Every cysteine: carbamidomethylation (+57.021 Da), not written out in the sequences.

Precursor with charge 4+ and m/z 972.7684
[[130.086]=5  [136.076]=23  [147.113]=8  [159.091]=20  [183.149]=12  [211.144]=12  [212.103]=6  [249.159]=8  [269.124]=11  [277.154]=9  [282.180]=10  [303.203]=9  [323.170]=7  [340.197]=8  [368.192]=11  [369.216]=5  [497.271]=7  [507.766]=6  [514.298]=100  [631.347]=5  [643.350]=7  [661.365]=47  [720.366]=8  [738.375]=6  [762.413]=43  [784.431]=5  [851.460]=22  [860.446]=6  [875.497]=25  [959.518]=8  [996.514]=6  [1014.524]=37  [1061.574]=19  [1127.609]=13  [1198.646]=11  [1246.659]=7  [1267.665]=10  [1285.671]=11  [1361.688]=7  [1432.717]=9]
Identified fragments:
130.086 → y1-NH3
136.076 → Imm-Y
147.113 → y1
159.091 → Imm-W
183.149 → internal-PL-CO
211.144 → internal-PL
212.103 → internal-PN
249.159 → internal-LY-CO
269.124 → internal-PNG
277.154 → internal-LY
282.180 → internal-PLA
303.203 → y3
368.192 → internal-PNGV
497.271 → y5-NH3
507.766 → b9²⁺
514.298 → y5
631.347 → internal-PLASYV
661.365 → y6
720.366 → b7-H2O
738.375 → b7
762.413 → y7
851.460 → b8
875.497 → y8
996.514 → b9-H2O
1014.524 → b9
1061.574 → y9
1127.609 → b10
1198.646 → b11
1246.659 → y12
1267.665 → b12-H2O
1285.671 → b12
1361.688 → y13
1432.717 → y14
Rank 1: TEIAHSVLYLASPLASYVTGAVLVADGGAWLTFPNGVK - probable, 90%
Chemical formula: C181H279N43O52 | Precursor error: -1.7 ppm | Bonds covered: 16 of 37 | Source protein: Peroxisomal 2,4-dienoyl-CoA reductase [(3E)-enoyl-CoA-producing] (DECR2, Q9NUI1) | Taxon: Homo sapiens | Measured neutral mass: 3887.044 Da

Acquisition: Source organism: Homo sapiens. Enzyme used for proteolysis: trypsin. MS2 fragmentation method: HCD.